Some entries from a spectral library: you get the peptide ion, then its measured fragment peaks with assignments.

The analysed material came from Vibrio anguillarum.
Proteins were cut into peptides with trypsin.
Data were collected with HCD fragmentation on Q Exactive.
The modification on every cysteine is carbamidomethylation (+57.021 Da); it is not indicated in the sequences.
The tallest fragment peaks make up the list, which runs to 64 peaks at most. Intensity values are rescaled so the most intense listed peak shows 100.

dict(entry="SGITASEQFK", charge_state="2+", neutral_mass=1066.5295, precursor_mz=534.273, x=[74.061, 84.045, 84.081, 86.097, 91.984, 101.071, 115.087, 117.066, 120.081, 129.102, 130.086, 143.082, 143.118, 145.061, 145.097, 147.113, 173.092, 175.119, 187.144, 197.129, 215.139, 217.082, 230.150, 258.145, 272.160, 294.181, 345.141, 359.192, 405.214, 638.314, 709.351, 810.399], h=[2, 2, 3, 100, 3, 3, 5, 3, 1, 4, 2, 3, 2, 3, 3, 3, 3, 1, 2, 1, 3, 2, 1, 3, 1, 3, 1, 2, 1, 3, 3, 4], assignment=["imm(T)", "imm(E-H2O)", "imm(K-NH3)", "imm(L/I)", "", "imm(Q)", "", "a2", "imm(F)", "y1-H2O", "y1-NH3", "", "", "b2", "internal TA-CO", "y1", "internal TA", "", "internal IT-CO", "internal IT-H2O", "internal IT", "internal SE", "a3", "b3", "internal GIT", "y2", "internal SEQ", "b4", "y3-NH3", "y5", "y6", "y7"])
Estimated confidence: confident

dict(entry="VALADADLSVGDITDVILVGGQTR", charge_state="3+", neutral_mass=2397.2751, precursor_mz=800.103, x=[169.097, 171.113, 172.071, 173.129, 175.119, 183.113, 183.149, 185.129, 185.165, 187.071, 187.108, 187.144, 197.129, 199.180, 201.124, 211.144, 213.160, 215.139, 225.123, 227.103, 227.175, 230.114, 231.098, 239.176, 243.109, 243.134, 254.149, 258.109, 259.140, 272.124, 276.166, 284.197, 286.139, 287.055, 298.140, 300.155, 310.213, 326.171, 356.217, 371.194, 378.802, 409.222, 411.225, 439.256, 461.247, 470.260, 484.205, 486.218, 502.215, 518.268, 549.325, 603.464, 617.336, 705.724, 730.420, 769.410, 784.939, 813.782, 843.505, 942.573, 946.495, 1014.592, 1057.596, 1753.754], h=[4, 37, 5, 4, 55, 4, 6, 8, 21, 5, 8, 23, 23, 8, 14, 15, 16, 44, 4, 4, 8, 5, 4, 7, 5, 43, 5, 5, 4, 6, 4, 14, 13, 17, 4, 13, 7, 18, 5, 5, 5, 4, 4, 20, 29, 7, 5, 4, 5, 100, 8, 4, 61, 5, 36, 13, 4, 4, 16, 6, 5, 4, 7, 6], assignment=["internal SV-H2O", "b2", "", "internal LS-CO", "y1", "internal LS-H2O", "", "internal AL", "internal VI-CO", "internal AD", "internal SV", "internal IT-CO", "internal IT-H2O", "internal IL-CO", "internal LS", "", "internal VI", "internal IT", "", "", "internal IL", "internal QT", "", "", "internal GGQ", "", "", "internal ADA", "y2-NH3", "internal VGD", "y2", "b3", "internal GDI", "", "", "internal LAD", "", "", "", "internal ALAD", "", "", "", "", "y4", "b5", "", "", "", "y5", "", "", "y6", "", "y7", "b8", "", "", "y8", "y9", "", "", "y10", ""])
Estimated confidence: confident

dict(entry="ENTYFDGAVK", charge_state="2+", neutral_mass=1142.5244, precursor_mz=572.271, x=[84.045, 84.081, 86.097, 87.056, 91.055, 91.985, 101.071, 102.055, 110.072, 120.081, 129.066, 129.102, 130.086, 136.076, 147.113, 157.061, 166.050, 171.076, 171.113, 175.119, 181.061, 187.144, 188.103, 199.071, 200.139, 201.123, 202.086, 208.072, 209.056, 216.098, 219.113, 226.082, 227.066, 228.134, 237.123, 244.093, 244.166, 246.181, 247.108, 263.103, 264.098, 266.114, 281.125, 283.144, 285.119, 288.646, 299.135, 309.120, 309.652, 310.103, 317.218, 320.124, 327.130, 343.162, 363.167, 374.240, 391.161, 425.221, 444.188, 445.171, 489.267, 636.336, 799.400, 900.444], h=[66, 30, 28, 9, 5, 6, 8, 28, 11, 44, 8, 36, 36, 100, 60, 6, 5, 5, 5, 6, 17, 7, 6, 22, 10, 5, 11, 5, 11, 14, 8, 45, 9, 9, 25, 42, 14, 30, 5, 5, 11, 5, 18, 6, 5, 6, 11, 20, 9, 7, 6, 11, 28, 9, 7, 35, 13, 6, 22, 18, 27, 45, 12, 5], assignment=["imm(E-H2O)", "imm(K-NH3)", "", "imm(N)", "", "", "internal GA-CO", "a1", "", "imm(F)", "internal GA", "y1-H2O", "y1-NH3", "imm(Y)", "y1", "", "", "", "internal AV", "", "", "", "", "", "", "", "", "", "", "a2", "", "b2-H2O", "b2-NH3", "internal GAV", "", "b2", "", "y2", "", "internal FD", "", "", "", "", "", "", "", "", "", "", "y3", "internal FDG", "b3-H2O", "internal DGAV", "", "y4", "internal FDGA", "", "", "", "y5", "y6", "y7", "y8"])
Estimated confidence: confident